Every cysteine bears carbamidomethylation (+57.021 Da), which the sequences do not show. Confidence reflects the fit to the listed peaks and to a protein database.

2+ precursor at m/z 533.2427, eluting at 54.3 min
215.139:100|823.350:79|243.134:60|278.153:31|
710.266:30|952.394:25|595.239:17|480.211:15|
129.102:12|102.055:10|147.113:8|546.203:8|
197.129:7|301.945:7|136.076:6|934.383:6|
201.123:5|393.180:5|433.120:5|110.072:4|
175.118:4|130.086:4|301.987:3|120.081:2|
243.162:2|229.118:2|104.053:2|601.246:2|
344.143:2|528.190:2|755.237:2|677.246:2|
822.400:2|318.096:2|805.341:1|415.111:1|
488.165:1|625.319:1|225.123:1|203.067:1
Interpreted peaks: 147.113 = y1; 278.153 = y2; 393.180 = y3; 480.211 = y4; 595.239 = y5; 710.266 = y6; 823.350 = y7; 952.394 = y8; 243.134 = b2; 129.102 = y1-H2O; 130.086 = y1-NH3; 805.341 = y7-H2O; 934.383 = y8-H2O; 225.123 = b2-H2O; 215.139 = a2; 201.123 = int. LD-CO; 203.067 = int. DS; 229.118 = int. LD; 318.096 = int. DDS; 344.143 = int. LDD; 433.120 = int. DDSD; 102.055 = Imm-E; 104.053 = Imm-M
Proposed peptide: LELDDSDMK
Est. probability: 99%
PTMs: none
Elemental formula: C43H72N10O19S
Backbone bonds with an ion: 8 of 8
Measured neutral mass: 1064.471 Da
Residues whose order the peaks leave open: none

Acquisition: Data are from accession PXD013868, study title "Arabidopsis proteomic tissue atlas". In terms of species, the sample is from Arabidopsis thaliana. The sample: strain: Columbia-0; genotype: wild type. The protease here was trypsin. Precursors were fragmented using HCD; instrument: Q Exactive HF.